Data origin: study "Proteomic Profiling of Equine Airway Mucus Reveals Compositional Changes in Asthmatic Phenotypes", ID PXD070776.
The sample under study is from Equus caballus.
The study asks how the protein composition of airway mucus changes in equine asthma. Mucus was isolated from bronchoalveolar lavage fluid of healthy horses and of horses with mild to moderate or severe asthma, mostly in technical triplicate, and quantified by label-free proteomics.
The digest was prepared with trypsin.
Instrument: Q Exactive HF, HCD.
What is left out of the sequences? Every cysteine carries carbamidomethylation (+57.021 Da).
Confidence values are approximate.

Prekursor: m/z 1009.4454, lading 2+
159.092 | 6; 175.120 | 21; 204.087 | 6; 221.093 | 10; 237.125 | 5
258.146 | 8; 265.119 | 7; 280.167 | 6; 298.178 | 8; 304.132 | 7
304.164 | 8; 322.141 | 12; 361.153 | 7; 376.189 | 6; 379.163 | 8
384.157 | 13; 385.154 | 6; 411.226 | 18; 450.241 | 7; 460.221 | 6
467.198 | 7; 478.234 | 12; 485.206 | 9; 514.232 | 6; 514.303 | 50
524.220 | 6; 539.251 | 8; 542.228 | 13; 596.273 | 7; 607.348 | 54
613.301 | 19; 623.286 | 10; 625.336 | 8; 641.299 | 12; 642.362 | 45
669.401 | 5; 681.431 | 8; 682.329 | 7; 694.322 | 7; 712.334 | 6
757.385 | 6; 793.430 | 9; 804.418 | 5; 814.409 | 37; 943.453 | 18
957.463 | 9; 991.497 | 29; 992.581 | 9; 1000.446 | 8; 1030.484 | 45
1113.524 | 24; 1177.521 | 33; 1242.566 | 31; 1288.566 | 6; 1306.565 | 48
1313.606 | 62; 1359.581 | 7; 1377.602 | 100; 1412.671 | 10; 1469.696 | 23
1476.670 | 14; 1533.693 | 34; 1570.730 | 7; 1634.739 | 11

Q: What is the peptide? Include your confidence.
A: YGYTGVAEM(ox)SEGDQPLER (prob. 99%)

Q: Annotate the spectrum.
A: y1 175.120 | y2 304.164 | y4 514.303 | y5 642.362 | y6 757.385 | y7 814.409 | y8 943.453 | y9 1030.484 | y10 1177.521 | y11 1306.565 | y12 1377.602 | y13 1476.670 | y14 1533.693 | y15 1634.739 | b2 221.093 | b3 384.157 | b4 485.206 | b5 542.228 | b6 641.299 | b7 712.334 | y5-NH3 625.336 | y10-CH4SO 1113.524 | y11-CH4SO 1242.566 | y11-H2O 1288.566 | y12-CH4SO 1313.606 | y12-H2O 1359.581 | y13-CH4SO 1412.671 | y14-CH4SO 1469.696 | b4-H2O 467.198 | b5-H2O 524.220 | b6-H2O 623.286 | b7-H2O 694.322 | a5 514.232 | a6 613.301 | prec-H2O²⁺ 1000.446 | int(YT-CO) 237.125 | int(TGV) 258.146 | int(YT) 265.119 | int(GYT-H2O) 304.132 | int(GYT) 322.141 | int(GYTG) 379.163

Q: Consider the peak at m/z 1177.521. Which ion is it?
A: What appears at m/z 1177.521 is y10, namely the last 10 residues (MSEGDQPLER), charge 1+.